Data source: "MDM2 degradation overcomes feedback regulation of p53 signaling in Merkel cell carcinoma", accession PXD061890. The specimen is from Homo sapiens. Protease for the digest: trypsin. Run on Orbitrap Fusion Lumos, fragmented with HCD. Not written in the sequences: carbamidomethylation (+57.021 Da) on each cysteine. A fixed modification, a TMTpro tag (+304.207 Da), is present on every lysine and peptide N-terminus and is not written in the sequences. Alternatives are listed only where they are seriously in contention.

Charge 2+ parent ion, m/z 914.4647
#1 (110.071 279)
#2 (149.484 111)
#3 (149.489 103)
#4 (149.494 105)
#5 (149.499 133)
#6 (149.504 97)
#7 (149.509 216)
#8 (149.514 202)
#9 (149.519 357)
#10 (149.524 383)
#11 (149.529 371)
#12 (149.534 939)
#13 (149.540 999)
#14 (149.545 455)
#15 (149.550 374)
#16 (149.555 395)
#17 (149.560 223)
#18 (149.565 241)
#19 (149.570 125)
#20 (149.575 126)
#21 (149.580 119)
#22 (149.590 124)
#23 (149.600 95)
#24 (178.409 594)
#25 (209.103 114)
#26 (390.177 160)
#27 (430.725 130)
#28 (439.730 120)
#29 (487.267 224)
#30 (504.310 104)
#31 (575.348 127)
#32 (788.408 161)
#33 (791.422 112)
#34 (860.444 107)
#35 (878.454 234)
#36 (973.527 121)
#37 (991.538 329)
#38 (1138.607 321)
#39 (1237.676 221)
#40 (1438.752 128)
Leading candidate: GAAASESLFVSNHAY - 99%
Mods: only the fixed ones
Molecular formula: C75[13C]7H123N19[15N]2O26
Monoisotopic mass: 1826.9124 Da
Precursor error: +1.4 ppm
Share of listed intensity explained: 24%
Taxon: Homo sapiens
Specificity: one end was not made by the enzyme
Assignments: 991.54: b8+ | 1138.61: b9+ | 110.07: imm. H | 878.45: b7+ | 1237.68: b10+ | 788.41: b13++ | 390.18: y3+ | 1438.75: b12+ | 575.35: b4+ | 973.53: b8-H2O+ | 791.42: b6+ | 860.44: b7-H2O+ | 504.31: b3+